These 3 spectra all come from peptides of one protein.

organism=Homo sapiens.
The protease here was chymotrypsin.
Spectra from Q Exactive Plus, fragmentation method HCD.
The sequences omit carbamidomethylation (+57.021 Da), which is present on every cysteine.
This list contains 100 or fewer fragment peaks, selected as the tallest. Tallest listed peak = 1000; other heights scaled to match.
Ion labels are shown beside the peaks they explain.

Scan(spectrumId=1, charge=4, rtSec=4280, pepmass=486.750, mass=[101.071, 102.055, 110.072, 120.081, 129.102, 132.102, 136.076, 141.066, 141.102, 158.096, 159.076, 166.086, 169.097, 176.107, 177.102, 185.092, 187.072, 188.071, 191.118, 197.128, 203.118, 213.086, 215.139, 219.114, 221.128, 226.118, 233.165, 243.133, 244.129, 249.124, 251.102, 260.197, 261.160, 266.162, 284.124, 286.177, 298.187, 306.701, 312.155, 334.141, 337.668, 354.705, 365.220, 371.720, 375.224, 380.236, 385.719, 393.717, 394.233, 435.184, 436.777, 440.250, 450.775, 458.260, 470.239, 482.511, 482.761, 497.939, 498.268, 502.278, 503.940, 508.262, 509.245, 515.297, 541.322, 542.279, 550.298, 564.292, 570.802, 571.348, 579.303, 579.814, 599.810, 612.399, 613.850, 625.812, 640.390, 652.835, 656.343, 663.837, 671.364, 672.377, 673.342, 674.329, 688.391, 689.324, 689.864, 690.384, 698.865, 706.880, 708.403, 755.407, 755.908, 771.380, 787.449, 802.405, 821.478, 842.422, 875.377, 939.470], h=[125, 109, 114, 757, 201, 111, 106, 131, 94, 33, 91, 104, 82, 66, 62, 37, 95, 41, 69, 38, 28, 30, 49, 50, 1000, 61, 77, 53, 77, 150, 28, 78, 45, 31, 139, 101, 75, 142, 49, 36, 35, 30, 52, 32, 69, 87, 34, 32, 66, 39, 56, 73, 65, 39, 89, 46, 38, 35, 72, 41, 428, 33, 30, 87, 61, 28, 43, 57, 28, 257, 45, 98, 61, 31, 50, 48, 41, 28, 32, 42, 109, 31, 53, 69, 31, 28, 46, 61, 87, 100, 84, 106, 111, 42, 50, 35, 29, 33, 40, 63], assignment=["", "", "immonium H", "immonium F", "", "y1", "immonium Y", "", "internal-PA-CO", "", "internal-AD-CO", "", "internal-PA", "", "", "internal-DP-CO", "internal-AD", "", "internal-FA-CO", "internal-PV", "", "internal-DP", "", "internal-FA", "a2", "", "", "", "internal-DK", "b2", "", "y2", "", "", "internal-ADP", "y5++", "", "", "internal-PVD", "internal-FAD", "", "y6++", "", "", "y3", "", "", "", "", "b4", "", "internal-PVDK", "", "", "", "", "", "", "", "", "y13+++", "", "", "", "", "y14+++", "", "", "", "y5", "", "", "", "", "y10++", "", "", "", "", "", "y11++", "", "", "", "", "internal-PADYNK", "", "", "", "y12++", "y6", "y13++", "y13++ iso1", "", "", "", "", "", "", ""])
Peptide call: TFADPADYNKIHPVDKL
Conf.: high

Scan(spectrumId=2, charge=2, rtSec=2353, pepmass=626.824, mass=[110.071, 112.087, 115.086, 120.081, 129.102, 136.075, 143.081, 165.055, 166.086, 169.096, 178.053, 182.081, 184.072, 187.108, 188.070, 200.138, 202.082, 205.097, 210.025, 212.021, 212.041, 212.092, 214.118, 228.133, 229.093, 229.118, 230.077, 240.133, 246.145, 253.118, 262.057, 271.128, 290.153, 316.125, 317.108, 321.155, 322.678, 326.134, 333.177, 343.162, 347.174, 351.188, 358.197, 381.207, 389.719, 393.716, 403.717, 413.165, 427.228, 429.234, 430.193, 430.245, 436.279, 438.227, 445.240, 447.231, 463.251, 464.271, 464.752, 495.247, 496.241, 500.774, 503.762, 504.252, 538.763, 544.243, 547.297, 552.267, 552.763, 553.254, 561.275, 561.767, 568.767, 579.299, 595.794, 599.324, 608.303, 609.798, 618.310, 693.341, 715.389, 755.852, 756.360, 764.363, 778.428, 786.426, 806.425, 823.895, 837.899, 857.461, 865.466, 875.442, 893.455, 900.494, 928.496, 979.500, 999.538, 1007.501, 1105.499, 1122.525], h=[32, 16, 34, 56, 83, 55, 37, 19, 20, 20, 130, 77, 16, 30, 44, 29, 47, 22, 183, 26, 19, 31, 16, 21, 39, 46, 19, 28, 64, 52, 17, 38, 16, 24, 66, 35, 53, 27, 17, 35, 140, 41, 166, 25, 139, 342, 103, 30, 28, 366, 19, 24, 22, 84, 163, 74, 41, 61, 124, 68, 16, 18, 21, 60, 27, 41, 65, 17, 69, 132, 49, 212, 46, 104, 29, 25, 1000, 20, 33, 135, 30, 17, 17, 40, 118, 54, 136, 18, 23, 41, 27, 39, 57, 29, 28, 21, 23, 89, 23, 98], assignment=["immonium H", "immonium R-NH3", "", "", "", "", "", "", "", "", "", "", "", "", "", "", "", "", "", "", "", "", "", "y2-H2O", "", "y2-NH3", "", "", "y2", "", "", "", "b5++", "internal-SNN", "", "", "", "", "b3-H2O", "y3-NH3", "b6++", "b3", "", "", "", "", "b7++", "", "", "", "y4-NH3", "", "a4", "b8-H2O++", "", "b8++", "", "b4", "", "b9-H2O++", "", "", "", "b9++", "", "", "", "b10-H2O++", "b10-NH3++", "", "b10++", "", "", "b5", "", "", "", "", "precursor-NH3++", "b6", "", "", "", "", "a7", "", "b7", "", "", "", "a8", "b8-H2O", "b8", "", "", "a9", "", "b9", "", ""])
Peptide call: RGHLDNISNNL
Conf.: high

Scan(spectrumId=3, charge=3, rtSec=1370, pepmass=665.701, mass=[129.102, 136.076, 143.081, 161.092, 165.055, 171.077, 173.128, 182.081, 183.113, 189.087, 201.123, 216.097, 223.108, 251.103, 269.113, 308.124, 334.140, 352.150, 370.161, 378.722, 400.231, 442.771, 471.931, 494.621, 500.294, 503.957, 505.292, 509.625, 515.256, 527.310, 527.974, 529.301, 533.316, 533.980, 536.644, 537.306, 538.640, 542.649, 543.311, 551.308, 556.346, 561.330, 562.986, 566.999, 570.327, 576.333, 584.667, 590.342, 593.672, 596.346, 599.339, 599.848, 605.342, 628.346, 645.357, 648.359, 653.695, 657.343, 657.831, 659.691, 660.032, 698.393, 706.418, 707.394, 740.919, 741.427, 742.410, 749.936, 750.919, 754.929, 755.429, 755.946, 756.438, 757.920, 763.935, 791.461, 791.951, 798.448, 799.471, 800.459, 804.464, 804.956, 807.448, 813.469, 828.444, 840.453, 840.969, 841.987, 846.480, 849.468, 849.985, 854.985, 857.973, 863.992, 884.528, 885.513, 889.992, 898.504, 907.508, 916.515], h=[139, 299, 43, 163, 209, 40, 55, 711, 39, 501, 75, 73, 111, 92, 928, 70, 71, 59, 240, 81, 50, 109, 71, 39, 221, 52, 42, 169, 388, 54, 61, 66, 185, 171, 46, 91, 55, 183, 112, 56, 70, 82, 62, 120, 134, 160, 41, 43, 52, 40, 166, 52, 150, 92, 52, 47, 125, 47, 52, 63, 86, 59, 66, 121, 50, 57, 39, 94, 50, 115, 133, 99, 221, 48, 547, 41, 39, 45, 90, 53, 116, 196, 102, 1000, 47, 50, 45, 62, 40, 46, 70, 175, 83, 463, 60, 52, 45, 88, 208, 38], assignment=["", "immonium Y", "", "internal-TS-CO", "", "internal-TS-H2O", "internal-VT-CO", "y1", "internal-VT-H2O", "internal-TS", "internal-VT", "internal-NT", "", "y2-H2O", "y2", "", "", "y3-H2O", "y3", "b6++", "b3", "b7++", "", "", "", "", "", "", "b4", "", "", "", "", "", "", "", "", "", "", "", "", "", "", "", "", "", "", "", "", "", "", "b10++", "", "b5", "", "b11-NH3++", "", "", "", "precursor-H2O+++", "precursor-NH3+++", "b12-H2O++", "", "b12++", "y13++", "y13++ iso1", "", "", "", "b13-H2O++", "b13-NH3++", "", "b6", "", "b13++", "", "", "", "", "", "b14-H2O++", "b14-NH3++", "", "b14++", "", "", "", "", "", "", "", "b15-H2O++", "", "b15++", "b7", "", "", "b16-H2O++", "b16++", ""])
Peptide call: DRKDIKKGEKNTIVTSY
Conf.: high

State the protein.
Aconitate hydratase, mitochondrial (ACO2, Q99798).

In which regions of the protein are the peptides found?
DRKDIKKGEKNTIVTSY (456-472), RGHLDNISNNL (607-617), TFADPADYNKIHPVDKL (708-724).

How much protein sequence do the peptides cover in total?
Residue count: 45 covered of 780 total (6%).